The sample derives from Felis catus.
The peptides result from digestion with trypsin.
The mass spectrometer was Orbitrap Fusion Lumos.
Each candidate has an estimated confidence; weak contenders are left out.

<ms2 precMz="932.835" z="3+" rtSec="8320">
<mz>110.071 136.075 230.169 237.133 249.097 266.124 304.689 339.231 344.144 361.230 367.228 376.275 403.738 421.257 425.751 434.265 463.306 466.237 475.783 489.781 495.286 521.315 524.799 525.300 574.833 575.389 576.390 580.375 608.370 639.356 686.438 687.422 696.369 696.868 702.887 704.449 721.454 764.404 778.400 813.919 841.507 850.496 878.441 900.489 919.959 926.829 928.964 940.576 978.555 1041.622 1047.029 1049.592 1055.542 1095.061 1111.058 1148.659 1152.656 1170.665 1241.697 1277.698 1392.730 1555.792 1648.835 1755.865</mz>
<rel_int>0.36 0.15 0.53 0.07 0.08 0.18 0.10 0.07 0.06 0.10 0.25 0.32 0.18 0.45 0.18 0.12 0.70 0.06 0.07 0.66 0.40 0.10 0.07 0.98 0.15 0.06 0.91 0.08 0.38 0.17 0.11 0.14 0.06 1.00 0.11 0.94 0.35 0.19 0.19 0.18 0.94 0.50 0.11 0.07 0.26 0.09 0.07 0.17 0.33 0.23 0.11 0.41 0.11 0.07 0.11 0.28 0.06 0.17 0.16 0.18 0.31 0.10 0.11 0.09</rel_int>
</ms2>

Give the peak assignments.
[(376.28, "y1 +K(tmt)"), (463.31, "y2 +S"), (576.39, "y3 +L"), (704.45, "y4 +Q"), (841.51, "y5 +H"), (421.26, "y5²⁺"), (940.58, "y6 +V"), (1041.62, "y7 +T"), (521.32, "y7²⁺"), (1170.67, "y8 +E"), (1241.70, "y9 +A"), (702.89, "y10²⁺ +Y"), (1648.84, "y12 +ED"), (1095.06, "y17²⁺"), (367.23, "b1 +(tmt)-H"), (495.29, "b2 +Q"), (608.37, "b3 +I"), (304.69, "b3²⁺"), (721.45, "b4 +L"), (361.23, "b4²⁺"), (850.50, "b5 +E"), (425.75, "b5²⁺"), (978.56, "b6 +Q"), (489.78, "b6²⁺"), (1049.59, "b7 +A"), (525.30, "b7²⁺"), (1148.66, "b8 +V"), (574.83, "b8²⁺"), (1277.70, "b9 +E"), (639.36, "b9²⁺"), (1392.73, "b10 +D"), (696.87, "b10²⁺"), (1555.79, "b11 +Y"), (778.40, "b11²⁺"), (813.92, "b12²⁺ +A"), (1755.87, "b13 +E"), (878.44, "b13²⁺"), (928.96, "b14²⁺ +T"), (1047.03, "b16²⁺ +VH"), (1111.06, "b17²⁺ +Q"), (686.44, "y4-H2O"), (687.42, "y4-NH3"), (1152.66, "y8-H2O"), (919.96, "b14-H2O²⁺"), (339.23, "a1"), (580.38, "a3"), (926.83, "precursor-H2O³⁺"), (237.13, "internal-VH"), (266.12, "internal-HQ"), (344.14, "internal-VED"), (466.24, "internal-TVHQ"), (110.07, "imm H"), (136.08, "imm Y"), (230.17, "cleaved tag")]

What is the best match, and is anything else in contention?
(tmt)-HQILEQAVEDYAETVHQLSK(tmt) - near certain, 99%

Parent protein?
Spectrin beta chain (SPTBN1, A0ABI7VQT8), residues 1636 to 1655.

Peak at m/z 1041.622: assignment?
m/z 1041.622 is identified as y7, representing the last 7 residues (TVHQLSK), charge 1+.